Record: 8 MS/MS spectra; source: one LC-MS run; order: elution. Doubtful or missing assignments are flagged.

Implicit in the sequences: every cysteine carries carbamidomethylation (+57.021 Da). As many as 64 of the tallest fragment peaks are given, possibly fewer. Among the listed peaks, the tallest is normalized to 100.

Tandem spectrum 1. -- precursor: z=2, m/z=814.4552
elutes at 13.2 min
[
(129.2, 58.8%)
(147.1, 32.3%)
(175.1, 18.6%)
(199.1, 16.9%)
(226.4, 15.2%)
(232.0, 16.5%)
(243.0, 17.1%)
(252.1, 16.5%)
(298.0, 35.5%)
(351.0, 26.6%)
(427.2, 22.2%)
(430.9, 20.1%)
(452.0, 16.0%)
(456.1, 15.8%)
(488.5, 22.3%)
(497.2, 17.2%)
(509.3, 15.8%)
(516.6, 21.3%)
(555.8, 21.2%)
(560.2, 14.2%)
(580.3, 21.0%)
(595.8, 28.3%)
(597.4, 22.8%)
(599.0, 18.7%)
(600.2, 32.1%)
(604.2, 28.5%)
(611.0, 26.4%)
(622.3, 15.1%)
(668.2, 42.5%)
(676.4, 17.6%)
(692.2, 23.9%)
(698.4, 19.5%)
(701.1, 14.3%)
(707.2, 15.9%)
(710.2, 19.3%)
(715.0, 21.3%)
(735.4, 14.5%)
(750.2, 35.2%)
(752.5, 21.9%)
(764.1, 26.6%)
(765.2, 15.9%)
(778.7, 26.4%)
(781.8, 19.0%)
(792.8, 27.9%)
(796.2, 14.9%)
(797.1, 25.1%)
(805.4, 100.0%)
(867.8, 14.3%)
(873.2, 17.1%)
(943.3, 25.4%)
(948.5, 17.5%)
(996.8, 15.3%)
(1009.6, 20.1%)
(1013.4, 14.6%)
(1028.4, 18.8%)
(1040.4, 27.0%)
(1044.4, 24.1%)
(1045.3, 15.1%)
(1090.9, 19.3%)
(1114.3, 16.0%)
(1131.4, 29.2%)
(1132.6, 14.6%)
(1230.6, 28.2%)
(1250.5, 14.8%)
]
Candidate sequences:
  KPATVSGGATSAPTAALK (prob. 90%)
Calculated monoisotopic mass: 1626.8941 Da; Bonds covered: 7 of 17; Source protein: Microtubule associated protein (msps, Q9U5W6); Neutral mass: 1626.896 Da; Order not fixed by the main ion series: P2-T4, A9-A12, P13-L17
What each peak is: 147.1: y1 | 243.0: y2-NH3 | 497.2: b5 | 600.2: y6 | 698.4: b8 | 750.2: y17^2 | 805.4: precursor-H2O^2 | 1028.4: b12 | 1044.4: y12 | 1045.3: y12+i | 1131.4: y13 | 1132.6: y13+i | 1230.6: y14

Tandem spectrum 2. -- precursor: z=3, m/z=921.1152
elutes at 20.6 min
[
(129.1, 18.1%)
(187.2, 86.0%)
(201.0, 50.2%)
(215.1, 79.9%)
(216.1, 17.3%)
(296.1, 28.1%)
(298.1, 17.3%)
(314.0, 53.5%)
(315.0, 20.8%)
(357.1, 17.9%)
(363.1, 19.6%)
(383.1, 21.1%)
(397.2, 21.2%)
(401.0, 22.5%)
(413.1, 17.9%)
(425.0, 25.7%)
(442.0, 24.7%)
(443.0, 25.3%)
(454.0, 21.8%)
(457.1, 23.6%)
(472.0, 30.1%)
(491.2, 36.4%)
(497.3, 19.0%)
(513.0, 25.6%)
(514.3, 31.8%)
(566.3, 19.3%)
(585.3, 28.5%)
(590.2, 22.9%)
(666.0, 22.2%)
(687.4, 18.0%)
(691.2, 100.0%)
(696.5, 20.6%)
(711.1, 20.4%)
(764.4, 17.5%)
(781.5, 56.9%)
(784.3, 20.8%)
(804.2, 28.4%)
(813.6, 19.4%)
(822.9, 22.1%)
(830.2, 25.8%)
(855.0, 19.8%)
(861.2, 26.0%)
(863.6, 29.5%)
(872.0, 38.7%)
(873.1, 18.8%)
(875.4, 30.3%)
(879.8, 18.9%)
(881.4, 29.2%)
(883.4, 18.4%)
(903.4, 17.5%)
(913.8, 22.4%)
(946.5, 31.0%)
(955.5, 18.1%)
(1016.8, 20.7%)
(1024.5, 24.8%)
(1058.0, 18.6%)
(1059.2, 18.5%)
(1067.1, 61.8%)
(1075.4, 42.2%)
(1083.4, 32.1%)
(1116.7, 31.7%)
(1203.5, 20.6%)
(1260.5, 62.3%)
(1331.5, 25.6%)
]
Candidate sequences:
  TLESVVTTNSASGSACLSNTPTADHIK (prob. 90%)
Calculated monoisotopic mass: 2760.3236 Da; Bonds covered: 9 of 26; Source protein: Serine/threonine-protein kinase CG17528 (CG17528, Q7PLI7); Neutral mass: 2760.324 Da; Order not fixed by the main ion series: T1-L2, E3-V5, T8-A11, S12-L17, N19-T20, P21-D24, H25-K27
What each peak is: 129.1: y1-H2O | 187.2: a2 | 215.1: b2 | 397.2: y3 | 413.1: b4-H2O | 566.3: y5-NH3 | 764.4: y7-NH3 | 781.5: y7 | 830.2: y16^2 | 883.4: b18^2 | 1016.8: y20^2 | 1058.0: y21-H2O^2 | 1067.1: y21^2 | 1083.4: y10 | 1116.7: y22^2

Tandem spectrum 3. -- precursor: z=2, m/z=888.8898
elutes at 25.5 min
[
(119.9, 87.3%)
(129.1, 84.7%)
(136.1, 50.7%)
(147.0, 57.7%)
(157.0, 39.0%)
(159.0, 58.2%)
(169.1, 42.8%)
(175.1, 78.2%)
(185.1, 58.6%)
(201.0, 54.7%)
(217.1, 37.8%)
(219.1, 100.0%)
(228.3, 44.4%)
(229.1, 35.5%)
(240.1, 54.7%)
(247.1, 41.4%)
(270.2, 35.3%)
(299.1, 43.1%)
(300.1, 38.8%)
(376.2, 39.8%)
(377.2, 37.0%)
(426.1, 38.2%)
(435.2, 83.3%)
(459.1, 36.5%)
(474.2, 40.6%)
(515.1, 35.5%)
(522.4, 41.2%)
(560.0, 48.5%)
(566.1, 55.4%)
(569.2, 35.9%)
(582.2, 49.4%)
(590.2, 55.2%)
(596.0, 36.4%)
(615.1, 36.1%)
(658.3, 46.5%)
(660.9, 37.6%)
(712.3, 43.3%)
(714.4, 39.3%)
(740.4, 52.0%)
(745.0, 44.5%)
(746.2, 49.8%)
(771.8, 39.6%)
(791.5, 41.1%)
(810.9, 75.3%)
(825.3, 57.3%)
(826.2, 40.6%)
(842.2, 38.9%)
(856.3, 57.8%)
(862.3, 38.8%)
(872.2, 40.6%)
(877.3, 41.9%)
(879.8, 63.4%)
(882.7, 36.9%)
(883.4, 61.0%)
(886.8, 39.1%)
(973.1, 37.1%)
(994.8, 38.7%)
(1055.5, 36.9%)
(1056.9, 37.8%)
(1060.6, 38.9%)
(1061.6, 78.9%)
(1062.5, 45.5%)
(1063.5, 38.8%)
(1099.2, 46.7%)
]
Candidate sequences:
  FVEQGEMMNEFPYR (prob. 90%)
Calculated monoisotopic mass: 1775.7647 Da; Bonds covered: 6 of 13; Source protein: histone acetyltransferase (nej, M9MS40); Neutral mass: 1775.765 Da; Order not fixed by the main ion series: F1-V2, Q4-M8, N9-E10, P12-Y13
What each peak is: 136.1: immonium Y | 157.0: y1-H2O | 175.1: y1 | 219.1: a2 | 247.1: b2 | 376.2: b3 | 435.2: y3 | 582.2: y4 | 825.3: y6 | 879.8: precursor-H2O^2

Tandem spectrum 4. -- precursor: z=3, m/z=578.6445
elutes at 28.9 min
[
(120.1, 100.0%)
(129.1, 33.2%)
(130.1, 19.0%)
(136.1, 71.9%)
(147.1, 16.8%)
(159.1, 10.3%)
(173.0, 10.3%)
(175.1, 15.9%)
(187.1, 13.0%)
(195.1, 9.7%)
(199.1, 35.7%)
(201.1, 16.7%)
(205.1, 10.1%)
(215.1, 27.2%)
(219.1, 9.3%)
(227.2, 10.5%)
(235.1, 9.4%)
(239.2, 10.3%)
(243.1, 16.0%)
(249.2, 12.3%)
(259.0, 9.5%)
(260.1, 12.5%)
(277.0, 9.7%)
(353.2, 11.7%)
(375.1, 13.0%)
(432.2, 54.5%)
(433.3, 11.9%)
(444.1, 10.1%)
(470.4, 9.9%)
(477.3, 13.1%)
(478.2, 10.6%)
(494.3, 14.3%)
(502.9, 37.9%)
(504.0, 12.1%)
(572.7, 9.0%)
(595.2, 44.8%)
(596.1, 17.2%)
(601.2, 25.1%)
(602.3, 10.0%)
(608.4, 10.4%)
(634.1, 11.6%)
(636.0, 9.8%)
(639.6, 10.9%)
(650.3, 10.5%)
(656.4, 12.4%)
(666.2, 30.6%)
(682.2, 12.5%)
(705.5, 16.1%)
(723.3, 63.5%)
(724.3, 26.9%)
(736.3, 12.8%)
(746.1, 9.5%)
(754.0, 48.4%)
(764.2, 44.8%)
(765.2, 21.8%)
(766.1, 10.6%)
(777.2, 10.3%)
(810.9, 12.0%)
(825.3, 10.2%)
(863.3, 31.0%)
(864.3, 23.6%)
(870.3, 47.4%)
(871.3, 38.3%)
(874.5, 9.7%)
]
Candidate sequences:
  LEEFVEILEKDELK (prob. 99%)
Calculated monoisotopic mass: 1732.9135 Da; Bonds covered: 8 of 13; Neutral mass: 1732.912 Da; Order not fixed by the main ion series: V5-E6, L8-E12
What each peak is: 120.1: immonium F | 129.1: y1-H2O | 147.1: y1 | 215.1: a2 | 243.1: b2 | 260.1: y2 | 494.3: y8^2 | 572.7: precursor-H2O^3 | 608.4: y10^2 | 682.2: y11^2 | 810.9: y13^2 | 874.5: y7

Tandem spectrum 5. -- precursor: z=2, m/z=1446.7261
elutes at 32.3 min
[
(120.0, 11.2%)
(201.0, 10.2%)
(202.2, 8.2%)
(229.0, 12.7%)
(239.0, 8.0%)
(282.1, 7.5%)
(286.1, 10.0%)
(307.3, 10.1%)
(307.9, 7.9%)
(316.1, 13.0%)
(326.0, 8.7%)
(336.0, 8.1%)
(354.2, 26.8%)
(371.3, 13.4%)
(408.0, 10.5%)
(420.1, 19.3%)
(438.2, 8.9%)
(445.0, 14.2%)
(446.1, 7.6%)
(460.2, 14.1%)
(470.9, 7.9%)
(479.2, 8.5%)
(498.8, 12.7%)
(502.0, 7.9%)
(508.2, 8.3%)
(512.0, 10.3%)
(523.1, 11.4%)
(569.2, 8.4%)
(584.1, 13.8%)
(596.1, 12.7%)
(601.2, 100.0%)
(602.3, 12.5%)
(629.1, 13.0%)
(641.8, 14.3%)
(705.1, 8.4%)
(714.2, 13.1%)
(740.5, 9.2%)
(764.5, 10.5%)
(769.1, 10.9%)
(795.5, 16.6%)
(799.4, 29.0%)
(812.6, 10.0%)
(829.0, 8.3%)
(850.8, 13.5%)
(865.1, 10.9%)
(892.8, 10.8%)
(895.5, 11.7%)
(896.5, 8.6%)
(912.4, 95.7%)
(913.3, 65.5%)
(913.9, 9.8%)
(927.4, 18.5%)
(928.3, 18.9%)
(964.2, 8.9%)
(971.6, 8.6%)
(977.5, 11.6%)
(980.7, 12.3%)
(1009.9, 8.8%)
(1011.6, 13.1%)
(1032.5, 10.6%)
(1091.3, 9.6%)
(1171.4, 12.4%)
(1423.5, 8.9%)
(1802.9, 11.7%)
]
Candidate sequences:
  MQQLGQIYQPNAASGFFVPTLPSNQR (prob. 60%)
Neutral mass: 2891.438 Da
What each peak is: 120.0: immonium F | 286.1: y2-NH3 | 601.2: y5 | 602.3: y5+i | 714.2: y6 | 799.4: b7 | 912.4: y8 | 913.3: y8+i | 1011.6: y9 | 1802.9: y17

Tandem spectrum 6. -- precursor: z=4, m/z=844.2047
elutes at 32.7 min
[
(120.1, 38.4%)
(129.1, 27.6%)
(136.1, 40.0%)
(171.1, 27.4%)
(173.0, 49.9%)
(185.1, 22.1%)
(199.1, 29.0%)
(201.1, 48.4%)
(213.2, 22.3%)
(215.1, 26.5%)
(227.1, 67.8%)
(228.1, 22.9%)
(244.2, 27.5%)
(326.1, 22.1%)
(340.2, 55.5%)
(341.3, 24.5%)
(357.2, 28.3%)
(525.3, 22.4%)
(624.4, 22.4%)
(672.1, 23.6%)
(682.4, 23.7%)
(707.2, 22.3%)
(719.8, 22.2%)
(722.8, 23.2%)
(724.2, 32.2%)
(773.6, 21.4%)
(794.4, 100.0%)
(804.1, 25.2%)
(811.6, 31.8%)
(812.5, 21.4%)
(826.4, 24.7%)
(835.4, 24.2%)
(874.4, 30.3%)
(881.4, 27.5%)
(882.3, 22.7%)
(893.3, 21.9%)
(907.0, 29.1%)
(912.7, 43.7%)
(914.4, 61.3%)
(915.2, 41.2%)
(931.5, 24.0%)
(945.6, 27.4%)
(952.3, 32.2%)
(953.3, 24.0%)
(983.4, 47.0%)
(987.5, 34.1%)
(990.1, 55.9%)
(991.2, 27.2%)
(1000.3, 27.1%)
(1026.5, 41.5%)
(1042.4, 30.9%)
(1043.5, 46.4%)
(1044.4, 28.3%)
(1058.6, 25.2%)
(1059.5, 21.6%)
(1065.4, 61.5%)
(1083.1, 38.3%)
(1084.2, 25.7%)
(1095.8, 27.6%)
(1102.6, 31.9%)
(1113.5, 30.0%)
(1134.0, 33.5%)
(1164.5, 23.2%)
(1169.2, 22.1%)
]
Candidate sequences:
  LSPELVGLDLATGEPMKPVDLGVYDNYIVKK (prob. 90%)
Calculated monoisotopic mass: 3372.7891 Da; Bonds covered: 11 of 30; Source protein: Chaperonin containing TCP1 subunit 6 (CCT6, Q9VXQ5); Neutral mass: 3372.790 Da; Order not fixed by the main ion series: L1-S2, G7-L10, G13-E14, P15-V23, Y24-Y27, I28-K31
What each peak is: 129.1: y1-H2O | 136.1: immonium Y | 173.0: a2 | 201.1: b2 | 244.2: y4^2 | 357.2: y3-NH3 | 912.7: y25^3 | 945.6: y26^3 | 983.4: y27^3 | 990.1: y17^2 | 1026.5: y28^3 | 1042.4: y8 | 1083.1: y19^2 | 1134.0: y20^2 | 1169.2: y21^2

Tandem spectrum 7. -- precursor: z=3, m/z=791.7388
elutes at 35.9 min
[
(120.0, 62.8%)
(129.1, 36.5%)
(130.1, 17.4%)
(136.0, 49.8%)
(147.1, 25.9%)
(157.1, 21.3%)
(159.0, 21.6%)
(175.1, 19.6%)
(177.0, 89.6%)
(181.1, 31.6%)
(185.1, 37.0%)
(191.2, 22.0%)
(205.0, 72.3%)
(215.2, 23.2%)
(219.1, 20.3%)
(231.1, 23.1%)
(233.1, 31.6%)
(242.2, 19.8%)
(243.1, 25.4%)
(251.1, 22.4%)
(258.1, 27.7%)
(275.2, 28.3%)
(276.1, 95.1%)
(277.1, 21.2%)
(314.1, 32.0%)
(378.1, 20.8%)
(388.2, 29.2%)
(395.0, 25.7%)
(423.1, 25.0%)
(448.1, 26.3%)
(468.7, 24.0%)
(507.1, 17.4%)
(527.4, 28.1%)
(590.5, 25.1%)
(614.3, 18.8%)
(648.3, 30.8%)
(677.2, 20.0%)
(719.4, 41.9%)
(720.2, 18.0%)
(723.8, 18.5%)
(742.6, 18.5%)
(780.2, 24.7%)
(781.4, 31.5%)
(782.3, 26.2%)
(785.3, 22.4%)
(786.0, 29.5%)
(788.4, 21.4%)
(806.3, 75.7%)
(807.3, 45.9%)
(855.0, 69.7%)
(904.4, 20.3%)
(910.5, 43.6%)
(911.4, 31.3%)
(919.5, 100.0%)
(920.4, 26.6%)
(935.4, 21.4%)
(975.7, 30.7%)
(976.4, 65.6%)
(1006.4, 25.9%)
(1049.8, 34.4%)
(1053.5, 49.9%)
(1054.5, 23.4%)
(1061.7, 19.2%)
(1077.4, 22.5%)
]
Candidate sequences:
  GFAFIEFDDYDPVDKIILQK (prob. 99%)
Calculated monoisotopic mass: 2372.1940 Da; Bonds covered: 13 of 19; Source protein: Heterogeneous nuclear ribonucleoprotein 87F (Hrb87F, P48810); Neutral mass: 2372.195 Da; Order not fixed by the main ion series: G1-F2, D8-D11, P12-D14
What each peak is: 120.0: immonium F | 129.1: y1-H2O | 136.0: immonium Y | 147.1: y1 | 177.0: a2 | 205.0: b2 | 251.1: y4^2 | 258.1: b3-H2O or y2-NH3 | 275.2: y2 | 276.1: b3 | 388.2: y3 | 423.1: b4 | 527.4: y9^2 | 614.3: y5 | 723.8: y12^2 or y18^3 | 742.6: y6 | 781.4: y13^2 | 786.0: precursor-H2O^3 | 855.0: y14^2 | 919.5: y15^2 | 976.4: y16^2 | 1049.8: y17^2 or b18^2 | 1053.5: y9 | 1054.5: y9+i

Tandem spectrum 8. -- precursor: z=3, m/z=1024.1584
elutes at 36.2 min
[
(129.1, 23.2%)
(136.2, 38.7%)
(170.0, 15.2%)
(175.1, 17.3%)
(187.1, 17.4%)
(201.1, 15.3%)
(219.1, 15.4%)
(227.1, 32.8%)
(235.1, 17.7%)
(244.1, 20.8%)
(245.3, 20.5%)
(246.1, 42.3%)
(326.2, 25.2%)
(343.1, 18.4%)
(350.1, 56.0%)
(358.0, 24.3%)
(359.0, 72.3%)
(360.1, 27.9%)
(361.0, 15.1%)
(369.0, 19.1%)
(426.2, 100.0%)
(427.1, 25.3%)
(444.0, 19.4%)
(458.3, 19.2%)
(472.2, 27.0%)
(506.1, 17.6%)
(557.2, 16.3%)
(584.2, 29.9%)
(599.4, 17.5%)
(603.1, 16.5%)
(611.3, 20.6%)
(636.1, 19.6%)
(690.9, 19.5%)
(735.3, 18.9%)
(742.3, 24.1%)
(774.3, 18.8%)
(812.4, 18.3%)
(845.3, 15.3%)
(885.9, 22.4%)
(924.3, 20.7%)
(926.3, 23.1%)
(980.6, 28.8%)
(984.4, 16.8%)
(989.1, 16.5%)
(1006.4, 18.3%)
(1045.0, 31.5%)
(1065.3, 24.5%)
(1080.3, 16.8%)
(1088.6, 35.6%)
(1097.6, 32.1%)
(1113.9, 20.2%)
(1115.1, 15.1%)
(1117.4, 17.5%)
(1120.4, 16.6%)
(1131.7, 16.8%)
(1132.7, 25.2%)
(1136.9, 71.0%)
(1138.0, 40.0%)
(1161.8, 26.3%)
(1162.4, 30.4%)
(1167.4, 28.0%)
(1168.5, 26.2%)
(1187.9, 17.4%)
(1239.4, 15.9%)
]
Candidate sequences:
  YADLGDIFSELGDMSMSAPSSATLGKPPGR (prob. 90%)
Calculated monoisotopic mass: 3069.4423 Da; Bonds covered: 11 of 29; Source protein: AT02057p (Sgip1, Q6AWD5); Neutral mass: 3069.453 Da; Order not fixed by the main ion series: Y1-A2, L4-I7, G12-A18, P19-L24, G25-K26, P27-G29
What each peak is: 136.2: immonium Y | 175.1: y1 | 235.1: b2 | 350.1: b3 | 426.2: y4 | 427.1: y4+i | 611.3: y6 | 924.3: y19^2 | 980.6: y20^2 | 1045.0: y21^2 | 1088.6: y22^2 | 1162.4: y23^2 | 1167.4: y12

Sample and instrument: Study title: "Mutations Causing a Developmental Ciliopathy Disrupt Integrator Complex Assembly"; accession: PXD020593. Species listed for the study: Drosophila melanogaster and Homo sapiens. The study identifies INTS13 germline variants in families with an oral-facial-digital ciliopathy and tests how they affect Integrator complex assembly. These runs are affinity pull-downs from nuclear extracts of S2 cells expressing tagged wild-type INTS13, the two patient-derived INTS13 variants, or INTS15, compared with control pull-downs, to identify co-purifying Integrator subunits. Nuclear extracts, anti-FLAG agarose immunoprecipitation, S-Trap digestion with trypsin; nanoLC-MS/MS on C18 PepMap column, Orbitrap Fusion, positive mode top-speed DDA with ion-trap CID MS/MS, label free. Sample conditions: strain: S2. For digestion, trypsin was used. Acquisition instrument: Orbitrap Fusion. Fragment tolerance: 0.5 m/z.